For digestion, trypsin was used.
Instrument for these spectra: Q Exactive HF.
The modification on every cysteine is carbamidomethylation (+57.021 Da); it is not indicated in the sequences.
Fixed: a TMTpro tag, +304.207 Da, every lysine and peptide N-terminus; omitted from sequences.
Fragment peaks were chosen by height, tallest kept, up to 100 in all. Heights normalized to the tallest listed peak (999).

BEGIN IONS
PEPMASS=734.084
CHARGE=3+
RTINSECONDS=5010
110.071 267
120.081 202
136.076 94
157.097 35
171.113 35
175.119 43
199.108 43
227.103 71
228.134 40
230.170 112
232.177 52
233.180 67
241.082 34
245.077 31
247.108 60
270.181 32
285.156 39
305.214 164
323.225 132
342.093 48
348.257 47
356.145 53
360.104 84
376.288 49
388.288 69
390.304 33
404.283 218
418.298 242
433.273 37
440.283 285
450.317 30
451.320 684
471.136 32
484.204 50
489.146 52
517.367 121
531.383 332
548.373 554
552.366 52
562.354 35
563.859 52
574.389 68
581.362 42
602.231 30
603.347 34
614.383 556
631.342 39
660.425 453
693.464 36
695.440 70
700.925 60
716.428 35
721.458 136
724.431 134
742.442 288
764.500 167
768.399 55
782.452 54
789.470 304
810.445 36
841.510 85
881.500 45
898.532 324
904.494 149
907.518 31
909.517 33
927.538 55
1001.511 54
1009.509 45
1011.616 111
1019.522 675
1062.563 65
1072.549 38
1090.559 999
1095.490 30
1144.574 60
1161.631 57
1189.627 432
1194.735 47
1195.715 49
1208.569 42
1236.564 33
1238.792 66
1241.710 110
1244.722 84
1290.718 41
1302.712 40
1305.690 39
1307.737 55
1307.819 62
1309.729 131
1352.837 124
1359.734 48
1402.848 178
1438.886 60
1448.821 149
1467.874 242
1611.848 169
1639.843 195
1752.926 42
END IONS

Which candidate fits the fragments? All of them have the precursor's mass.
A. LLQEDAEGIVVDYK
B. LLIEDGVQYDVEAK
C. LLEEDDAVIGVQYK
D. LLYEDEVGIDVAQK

Selected: C, LLEEDDAVIGVQYK.

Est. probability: 99%
Marked peaks:
* 136.08 = Y immonium
* 157.10 = int GV
* 171.11 = int AV
* 228.13 = int VQ
* 245.08 = int ED
* 270.18 = int VIG
* 285.16 = int GVQ
* 305.21 = tag ion
* 342.09 = int EDD-H2O
* 360.10 = int EDD
* 390.30 = a1
* 418.30 = b1
* 451.32 = y1
* 489.15 = int EEDD
* 531.38 = b2
* 614.38 = y2
* 660.43 = b3
* 724.43 = y3-H2O
* 742.44 = y3
* 789.47 = b4
* 841.51 = y4
* 881.50 = y5-NH3
* 898.53 = y5
* 904.49 = b5
* 1001.51 = b6-H2O
* 1011.62 = y6
* 1019.52 = b6
* 1062.56 = a7
* 1072.55 = b7-H2O
* 1090.56 = b7
* 1161.63 = a8
* 1189.63 = b8
* 1302.71 = b9
* 1359.73 = b10